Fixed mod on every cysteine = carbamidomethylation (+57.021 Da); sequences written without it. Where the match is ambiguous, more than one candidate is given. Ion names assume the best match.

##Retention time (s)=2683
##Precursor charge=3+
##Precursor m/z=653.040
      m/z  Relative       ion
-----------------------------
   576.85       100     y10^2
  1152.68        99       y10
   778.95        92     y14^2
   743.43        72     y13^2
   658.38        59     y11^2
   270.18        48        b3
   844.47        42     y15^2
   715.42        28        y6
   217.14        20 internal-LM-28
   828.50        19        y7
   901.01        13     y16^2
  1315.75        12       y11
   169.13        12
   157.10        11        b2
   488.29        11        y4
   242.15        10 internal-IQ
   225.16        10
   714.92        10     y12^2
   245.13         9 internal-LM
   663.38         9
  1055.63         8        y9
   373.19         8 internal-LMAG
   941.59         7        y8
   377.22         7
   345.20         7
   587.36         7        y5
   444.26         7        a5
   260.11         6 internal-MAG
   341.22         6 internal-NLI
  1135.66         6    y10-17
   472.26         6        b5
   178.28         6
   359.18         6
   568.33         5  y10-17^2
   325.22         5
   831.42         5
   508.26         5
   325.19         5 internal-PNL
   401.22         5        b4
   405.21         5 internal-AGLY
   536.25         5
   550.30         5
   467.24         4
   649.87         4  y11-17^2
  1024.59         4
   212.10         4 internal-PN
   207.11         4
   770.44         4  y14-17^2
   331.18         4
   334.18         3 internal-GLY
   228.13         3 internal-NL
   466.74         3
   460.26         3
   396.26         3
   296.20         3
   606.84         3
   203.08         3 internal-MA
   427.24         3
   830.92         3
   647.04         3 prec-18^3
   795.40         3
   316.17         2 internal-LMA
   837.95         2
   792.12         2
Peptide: GVLMAGLYPNLIQVRQGK
ID confidence: confident
PTMs: none
Elemental formula: C88H149N25O23S
Calculated monoisotopic mass: 1956.0979 Da
Intensity explained: 86%
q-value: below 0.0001
Neutral mass: 1956.098 Da

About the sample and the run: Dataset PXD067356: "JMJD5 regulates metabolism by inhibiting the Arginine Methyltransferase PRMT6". Species listed for the study: Homo sapiens and Mus musculus. Experimental condition: genotype: JMJD5 catalytically dead mutant. The digesting enzyme was trypsin. Instrument: Orbitrap Fusion Lumos, HCD.